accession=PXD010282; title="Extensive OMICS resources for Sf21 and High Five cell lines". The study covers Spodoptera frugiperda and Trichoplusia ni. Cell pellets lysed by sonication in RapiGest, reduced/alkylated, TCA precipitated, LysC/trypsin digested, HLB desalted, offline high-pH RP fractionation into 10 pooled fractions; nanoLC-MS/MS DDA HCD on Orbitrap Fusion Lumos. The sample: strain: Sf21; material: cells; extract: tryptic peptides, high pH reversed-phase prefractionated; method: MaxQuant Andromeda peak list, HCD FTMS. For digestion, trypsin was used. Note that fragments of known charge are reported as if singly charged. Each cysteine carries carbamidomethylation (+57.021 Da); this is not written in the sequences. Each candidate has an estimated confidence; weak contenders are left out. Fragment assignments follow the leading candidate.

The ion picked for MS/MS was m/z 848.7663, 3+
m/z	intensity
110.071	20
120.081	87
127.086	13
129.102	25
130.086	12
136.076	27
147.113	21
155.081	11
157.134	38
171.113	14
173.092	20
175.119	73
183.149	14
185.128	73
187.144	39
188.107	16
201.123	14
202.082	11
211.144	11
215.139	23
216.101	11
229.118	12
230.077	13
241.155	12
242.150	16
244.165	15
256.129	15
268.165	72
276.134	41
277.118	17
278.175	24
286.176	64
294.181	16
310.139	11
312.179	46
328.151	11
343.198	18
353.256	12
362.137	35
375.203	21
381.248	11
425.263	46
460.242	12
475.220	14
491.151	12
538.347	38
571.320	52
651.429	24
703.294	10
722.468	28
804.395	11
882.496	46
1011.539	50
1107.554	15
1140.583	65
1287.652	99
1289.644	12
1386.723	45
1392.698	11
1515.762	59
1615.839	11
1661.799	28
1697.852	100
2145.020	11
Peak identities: 1287.652 y10, 120.081 F immonium, 175.119 y1, 185.128 b2, 268.165 b3-H2O, 1140.583 y9, 286.176 b3, 1515.762 y12, 1011.539 y8, 882.496 y7, 312.179 y2, 425.263 y3, 1386.723 y11, 187.144 internal TL-CO, 538.347 y4, 157.134 a2, 722.468 y6, 651.429 y5, 215.139 internal TL, 110.071 H immonium, 173.092 internal AT, 343.198 internal ATLG, 277.118 internal FE, 256.129 internal GPT, 171.113 internal LG, 201.123 internal VE-CO, 475.220 internal M[Oxidation]VEV, 127.086 internal GP-CO, 229.118 internal VE, 328.151 internal PTE, 310.139 internal PTE-H2O, 381.248 b4-H2O, 155.081 internal GP, 703.294 internal PTEM[Oxidation]VE
Best hit: IATLGPTEM[Oxidation]VEVFEECALLLHR, confident, 99%
Mods: oxidation on M9; Molecular formula: C112H182N28O35S2; Calculated monoisotopic mass: 2543.2764 Da; Matched intensity: 66%; Backbone bonds with an ion: 14 of 21; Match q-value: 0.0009; Protein: Uncharacterized protein LOC118266724 (LOC118266724, A0A9R0D0H3); Position in protein: 89-110; Species: Spodoptera frugiperda; Neutral mass: 2543.277 Da; Order not shown by the fragments: I1-A2, L4-V10